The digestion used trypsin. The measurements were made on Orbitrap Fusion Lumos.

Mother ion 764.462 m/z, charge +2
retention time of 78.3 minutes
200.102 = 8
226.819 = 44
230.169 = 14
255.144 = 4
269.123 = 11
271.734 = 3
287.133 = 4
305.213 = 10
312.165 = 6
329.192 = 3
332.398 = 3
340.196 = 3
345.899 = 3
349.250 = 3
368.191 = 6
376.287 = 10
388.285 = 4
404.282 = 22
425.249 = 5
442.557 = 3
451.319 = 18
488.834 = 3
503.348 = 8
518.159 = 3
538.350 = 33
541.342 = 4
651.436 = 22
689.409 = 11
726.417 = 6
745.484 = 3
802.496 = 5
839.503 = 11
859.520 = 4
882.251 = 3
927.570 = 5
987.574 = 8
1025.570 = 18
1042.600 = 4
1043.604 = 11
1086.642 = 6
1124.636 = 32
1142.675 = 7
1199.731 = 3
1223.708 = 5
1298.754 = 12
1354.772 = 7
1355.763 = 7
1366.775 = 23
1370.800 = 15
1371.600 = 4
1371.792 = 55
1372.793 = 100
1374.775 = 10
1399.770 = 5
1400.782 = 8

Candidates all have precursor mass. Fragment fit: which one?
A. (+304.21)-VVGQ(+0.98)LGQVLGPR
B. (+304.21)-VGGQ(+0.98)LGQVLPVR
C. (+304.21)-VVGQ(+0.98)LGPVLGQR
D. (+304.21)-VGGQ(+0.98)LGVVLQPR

A, sequence (+304.21)-VVGQ(+0.98)LGQVLGPR. Looking at matched b and y ions, we get 14 for A, 2 for B, 9 for C and 2 for D.

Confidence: high
Annotation: 329.192 -> y3 | 541.342 -> y5 | 726.417 -> y7 | 839.503 -> y8 | 1025.570 -> y10 | 1124.636 -> y11 | 404.282 -> b1 | 503.348 -> b2 | 689.409 -> b4 | 802.496 -> b5 | 859.520 -> b6 | 987.574 -> b7 | 1086.642 -> b8 | 1199.731 -> b9 | 255.144 -> y2-NH3 | 312.165 -> y3-NH3 | 425.249 -> y4-NH3 | 376.287 -> a1 | 305.213 -> tag ion